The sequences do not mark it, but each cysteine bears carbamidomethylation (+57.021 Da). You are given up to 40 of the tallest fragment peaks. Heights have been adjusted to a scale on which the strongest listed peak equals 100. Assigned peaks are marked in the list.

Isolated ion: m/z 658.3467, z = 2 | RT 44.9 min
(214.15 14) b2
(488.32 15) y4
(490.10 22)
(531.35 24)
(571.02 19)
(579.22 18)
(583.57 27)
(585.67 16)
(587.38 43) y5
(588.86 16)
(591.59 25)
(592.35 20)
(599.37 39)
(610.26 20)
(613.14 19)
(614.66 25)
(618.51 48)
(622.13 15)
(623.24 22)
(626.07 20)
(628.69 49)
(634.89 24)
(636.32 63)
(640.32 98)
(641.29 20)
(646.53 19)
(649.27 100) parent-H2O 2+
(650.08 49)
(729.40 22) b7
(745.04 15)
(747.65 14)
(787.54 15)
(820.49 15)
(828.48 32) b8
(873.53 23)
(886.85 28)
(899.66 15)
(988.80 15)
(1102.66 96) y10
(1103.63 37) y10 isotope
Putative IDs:
* NVTDADIVALER (90%)
Modifications: none; Elemental formula: C55H94N16O21; Monoisotopic mass: 1314.6779 Da; Bonds covered: 3 of 11; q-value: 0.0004; Neutral mass: 1314.679 Da; Stretches of unproven order: N1-V2, T3-I7, A9-R12

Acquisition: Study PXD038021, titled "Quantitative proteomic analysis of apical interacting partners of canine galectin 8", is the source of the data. Sample source (organism): Canis lupus familiaris. Apical surface biotinylation, GST-galectin 8 incubation, two-step affinity purification, SDS-PAGE with silver stain, band excision, in-gel tryptic digestion, LC-MS/MS on LTQ-Orbitrap Elite. Sample details: treatment: GST-galectin 8 pull-down; extract: apical biotinylation and two-step affinity purification. The peptides result from digestion with trypsin. Instrument: LTQ Orbitrap Elite (fragmentation by CID). Low-resolution MS/MS; allow 0.5 m/z on fragment masses.